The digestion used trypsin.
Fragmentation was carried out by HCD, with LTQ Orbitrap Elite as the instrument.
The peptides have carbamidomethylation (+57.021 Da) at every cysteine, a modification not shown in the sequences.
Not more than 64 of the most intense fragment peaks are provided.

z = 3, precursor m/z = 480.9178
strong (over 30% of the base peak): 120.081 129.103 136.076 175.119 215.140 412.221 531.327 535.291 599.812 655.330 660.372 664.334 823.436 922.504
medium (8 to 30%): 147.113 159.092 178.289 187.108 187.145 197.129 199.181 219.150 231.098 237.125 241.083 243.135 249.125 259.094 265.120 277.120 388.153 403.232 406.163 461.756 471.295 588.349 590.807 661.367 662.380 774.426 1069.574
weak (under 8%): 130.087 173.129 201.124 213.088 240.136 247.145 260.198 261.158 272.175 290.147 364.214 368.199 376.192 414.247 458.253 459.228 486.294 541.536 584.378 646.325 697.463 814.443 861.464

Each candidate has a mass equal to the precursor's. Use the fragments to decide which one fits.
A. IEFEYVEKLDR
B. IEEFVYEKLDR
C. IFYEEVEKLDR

Best fit: B
In terms of matched b and y ions, the counts are 10 for A, 14 for B and 8 for C.

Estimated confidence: 99%
Fragment annotation: immonium F at 120.081; immonium Y at 136.076; y1 at 175.119; a2 at 215.140; internal FV-CO at 219.150; internal EE-CO at 231.098; internal EE-H2O at 241.083; b2 at 243.135; internal FV at 247.145; internal EF-CO at 249.125; internal EE at 259.094; internal EF at 277.120; y2 at 290.147; internal EFV at 376.192; internal EEF-H2O at 388.153; y3 at 403.232; internal EEF at 406.163; y6^2 at 412.221; y7^2 at 461.756; y4 at 531.327; y8^2 at 535.291; y9-H2O^2 at 590.807; y9^2 at 599.812; y10-H2O^2 at 655.330; y5 at 660.372; y10^2 at 664.334; y6 at 823.436; y7 at 922.504; y8 at 1069.574